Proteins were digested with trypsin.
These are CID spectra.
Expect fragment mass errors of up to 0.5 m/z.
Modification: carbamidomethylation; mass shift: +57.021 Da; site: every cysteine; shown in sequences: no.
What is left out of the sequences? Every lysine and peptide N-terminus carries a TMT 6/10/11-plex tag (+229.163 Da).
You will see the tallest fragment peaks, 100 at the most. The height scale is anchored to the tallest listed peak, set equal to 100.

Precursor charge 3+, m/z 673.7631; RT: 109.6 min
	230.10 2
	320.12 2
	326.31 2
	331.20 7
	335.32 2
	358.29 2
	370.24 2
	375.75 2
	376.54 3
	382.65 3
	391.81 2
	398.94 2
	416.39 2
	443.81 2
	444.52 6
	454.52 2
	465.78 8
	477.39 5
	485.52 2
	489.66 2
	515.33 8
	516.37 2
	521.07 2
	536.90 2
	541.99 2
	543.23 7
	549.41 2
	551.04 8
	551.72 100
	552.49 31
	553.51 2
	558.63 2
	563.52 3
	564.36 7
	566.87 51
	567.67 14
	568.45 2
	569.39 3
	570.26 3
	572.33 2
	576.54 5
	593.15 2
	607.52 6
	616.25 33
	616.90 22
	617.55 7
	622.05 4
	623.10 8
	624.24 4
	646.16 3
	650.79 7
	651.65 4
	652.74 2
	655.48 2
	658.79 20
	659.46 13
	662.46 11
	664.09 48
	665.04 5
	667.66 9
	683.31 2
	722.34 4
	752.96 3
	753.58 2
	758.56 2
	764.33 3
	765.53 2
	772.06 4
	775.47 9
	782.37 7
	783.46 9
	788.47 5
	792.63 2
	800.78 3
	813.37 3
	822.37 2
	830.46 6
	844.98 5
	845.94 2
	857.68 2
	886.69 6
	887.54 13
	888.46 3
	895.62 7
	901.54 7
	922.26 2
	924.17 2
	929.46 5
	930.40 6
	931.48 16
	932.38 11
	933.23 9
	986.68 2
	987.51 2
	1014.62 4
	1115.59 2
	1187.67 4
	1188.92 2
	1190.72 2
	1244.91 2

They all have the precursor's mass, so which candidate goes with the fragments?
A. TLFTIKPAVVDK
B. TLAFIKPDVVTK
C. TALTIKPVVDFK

Result: B, TLAFIKPDVVTK.

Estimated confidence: secure, 99%
Identified fragments: 331.20 (b1), 416.39 (a2), 477.39 (y2), 515.33 (b3), 516.37 (b3 iso1), 566.87 (b6 2+), 576.54 (y3), 623.10 (y7 2+), 662.46 (b4), 664.09 (b8-H2O 2+), 667.66 (precursor-H2O 3+), 752.96 (y9 2+), 772.06 (b10 2+), 775.47 (b5), 788.47 (y10 2+), 887.54 (y6), 888.46 (y6 iso1)